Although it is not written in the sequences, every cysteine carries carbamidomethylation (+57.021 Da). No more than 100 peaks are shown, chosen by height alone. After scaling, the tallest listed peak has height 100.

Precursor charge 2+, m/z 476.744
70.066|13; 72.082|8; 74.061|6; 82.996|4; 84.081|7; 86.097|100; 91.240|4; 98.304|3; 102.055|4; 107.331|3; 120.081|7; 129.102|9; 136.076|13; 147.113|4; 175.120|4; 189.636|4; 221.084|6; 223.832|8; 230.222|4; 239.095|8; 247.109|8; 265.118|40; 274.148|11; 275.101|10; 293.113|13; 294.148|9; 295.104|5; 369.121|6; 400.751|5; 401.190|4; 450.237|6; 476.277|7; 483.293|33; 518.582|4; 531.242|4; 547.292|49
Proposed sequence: EYIPGVM[+15.9949]K
Confidence: 99%
PTMs: oxidation on M7
Elemental formula: C43H69N9O13S
Matched intensity: 78%
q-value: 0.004
Measured neutral mass: 951.473 Da
Order not fixed by the main ion series: E1-Y2, G5-V6
Peak assignments: immonium P at 70.066, immonium V at 72.082, immonium K-NH3 at 84.081, immonium L/I at 86.097, a1 at 102.055, y1-H2O at 129.102, immonium Y at 136.076, y1 at 147.113, internal VM[+15.9949] at 247.109, a2 at 265.118, y5++ at 274.148, b2-H2O at 275.101, b2 at 293.113, y2 at 294.148, y4 at 450.237, y5-CH4SO at 483.293, y5 at 547.292

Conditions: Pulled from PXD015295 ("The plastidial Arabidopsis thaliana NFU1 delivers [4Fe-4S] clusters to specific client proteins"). The biological material was derived from Arabidopsis thaliana. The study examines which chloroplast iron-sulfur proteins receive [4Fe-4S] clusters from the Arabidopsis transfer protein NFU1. The peptides result from digestion with trypsin. Acquisition was done on Q Exactive. Fragments with a clear isotope pattern were recalculated as singly charged ions.